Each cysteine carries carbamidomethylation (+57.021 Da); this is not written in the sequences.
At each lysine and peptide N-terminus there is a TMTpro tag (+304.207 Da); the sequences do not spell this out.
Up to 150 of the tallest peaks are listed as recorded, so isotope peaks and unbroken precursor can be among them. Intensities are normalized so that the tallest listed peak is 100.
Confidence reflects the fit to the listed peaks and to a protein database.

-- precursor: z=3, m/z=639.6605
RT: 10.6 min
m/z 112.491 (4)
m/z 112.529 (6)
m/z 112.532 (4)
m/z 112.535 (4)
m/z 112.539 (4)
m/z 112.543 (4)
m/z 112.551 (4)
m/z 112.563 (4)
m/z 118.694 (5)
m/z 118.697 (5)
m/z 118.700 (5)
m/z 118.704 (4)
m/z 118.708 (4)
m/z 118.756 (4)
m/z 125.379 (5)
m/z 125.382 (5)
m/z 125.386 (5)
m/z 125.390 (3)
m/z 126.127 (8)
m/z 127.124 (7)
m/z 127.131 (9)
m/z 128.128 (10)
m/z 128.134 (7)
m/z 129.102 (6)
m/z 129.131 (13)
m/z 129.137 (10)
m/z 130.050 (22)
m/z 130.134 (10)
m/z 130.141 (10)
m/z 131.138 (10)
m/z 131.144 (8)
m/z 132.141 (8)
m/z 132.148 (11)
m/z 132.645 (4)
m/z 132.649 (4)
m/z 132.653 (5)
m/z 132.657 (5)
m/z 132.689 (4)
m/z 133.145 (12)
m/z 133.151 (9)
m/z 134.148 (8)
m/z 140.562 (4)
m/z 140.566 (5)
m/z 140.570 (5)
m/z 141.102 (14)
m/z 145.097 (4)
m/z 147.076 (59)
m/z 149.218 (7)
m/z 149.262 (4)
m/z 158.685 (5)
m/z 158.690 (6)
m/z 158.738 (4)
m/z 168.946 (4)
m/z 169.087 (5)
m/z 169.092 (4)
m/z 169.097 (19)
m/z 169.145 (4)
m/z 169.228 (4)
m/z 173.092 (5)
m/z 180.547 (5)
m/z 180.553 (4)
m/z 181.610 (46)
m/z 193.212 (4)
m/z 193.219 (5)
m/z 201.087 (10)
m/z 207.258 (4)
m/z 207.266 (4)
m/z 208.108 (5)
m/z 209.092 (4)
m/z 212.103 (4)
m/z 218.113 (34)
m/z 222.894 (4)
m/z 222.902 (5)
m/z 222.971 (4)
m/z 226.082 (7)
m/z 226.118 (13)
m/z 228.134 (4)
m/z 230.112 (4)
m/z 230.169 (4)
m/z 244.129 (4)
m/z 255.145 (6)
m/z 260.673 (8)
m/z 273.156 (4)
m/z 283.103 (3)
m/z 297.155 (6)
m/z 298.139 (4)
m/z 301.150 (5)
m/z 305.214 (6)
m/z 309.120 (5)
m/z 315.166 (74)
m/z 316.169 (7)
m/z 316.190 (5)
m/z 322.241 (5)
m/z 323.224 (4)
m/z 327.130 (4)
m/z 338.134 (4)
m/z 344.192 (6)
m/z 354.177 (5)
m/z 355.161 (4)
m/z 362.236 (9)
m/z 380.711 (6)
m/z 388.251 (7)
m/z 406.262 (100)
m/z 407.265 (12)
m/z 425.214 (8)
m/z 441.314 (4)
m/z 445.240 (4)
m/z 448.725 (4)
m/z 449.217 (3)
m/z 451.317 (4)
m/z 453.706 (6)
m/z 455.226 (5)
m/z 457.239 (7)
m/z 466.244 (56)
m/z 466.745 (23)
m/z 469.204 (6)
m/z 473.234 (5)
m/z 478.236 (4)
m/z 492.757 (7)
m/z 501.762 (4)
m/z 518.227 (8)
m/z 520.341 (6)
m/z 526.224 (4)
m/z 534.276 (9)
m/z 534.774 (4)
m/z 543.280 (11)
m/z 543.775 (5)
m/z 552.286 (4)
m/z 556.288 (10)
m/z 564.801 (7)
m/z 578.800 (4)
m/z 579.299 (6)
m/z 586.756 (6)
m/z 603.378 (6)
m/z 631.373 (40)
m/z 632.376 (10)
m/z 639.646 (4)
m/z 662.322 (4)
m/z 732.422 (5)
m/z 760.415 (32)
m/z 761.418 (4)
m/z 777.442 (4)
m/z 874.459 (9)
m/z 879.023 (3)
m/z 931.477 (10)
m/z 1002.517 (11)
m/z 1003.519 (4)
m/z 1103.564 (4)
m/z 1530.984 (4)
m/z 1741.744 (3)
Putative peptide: TPQENGATAGSGVQPAQ (high)
Modifications: only the fixed ones
Molecular formula: C73[13C]7H130N22[15N]2O30
Calculated monoisotopic mass: 1915.9560 Da
Explained intensity: 53%
Cleavages seen: 10 of 16
Source protein: 1-acyl-sn-glycerol-3-phosphate acyltransferase beta (AGPAT2, O15120)
Residues: 262-278
Species: Homo sapiens
Observed mass: 1915.960 Da
Residues the ladder does not order: P2-Q3, A9-Q14
Ion assignments:
126.127,reporter ion
127.124,reporter ion
127.131,reporter ion
128.128,reporter ion
128.134,reporter ion
129.131,reporter ion
129.137,reporter ion
130.134,reporter ion
130.141,reporter ion
131.138,reporter ion
131.144,reporter ion
132.141,reporter ion
132.148,reporter ion
133.145,reporter ion
133.151,reporter ion
134.148,reporter ion
141.102,internal PA-CO
145.097,internal AT-CO
147.076,y1
169.097,internal PA
173.092,internal AT
201.087,y2-NH3
212.103,internal GAT-H2O
218.113,y2
226.118,internal PQ
228.134,internal VQ
230.112,internal GAT
244.129,internal ATA
297.155,y3-H2O
298.139,y3-NH3
301.150,internal GATA
305.214,intact tag
315.166,y3
316.169,y3 isotope
355.161,internal PQE
406.262,b1
407.265,b1 isotope
425.214,y4-H2O
469.204,internal PQEN
526.224,internal PQENG
603.378,a3
631.373,b3
632.376,b3 isotope
732.422,a4
760.415,b4
761.418,b4 isotope
874.459,b5
931.477,b6
1002.517,b7
1003.519,b7 isotope
1103.564,b8

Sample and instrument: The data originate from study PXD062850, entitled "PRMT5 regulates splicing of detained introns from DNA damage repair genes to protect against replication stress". Origin (species): Homo sapiens. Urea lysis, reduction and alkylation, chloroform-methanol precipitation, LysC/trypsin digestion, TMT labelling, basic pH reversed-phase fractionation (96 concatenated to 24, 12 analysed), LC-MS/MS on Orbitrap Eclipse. Experimental condition: material: Merkel cell carcinoma cells. The proteins had been digested by trypsin. Peptides were fragmented with HCD and the spectra were recorded on Orbitrap Eclipse.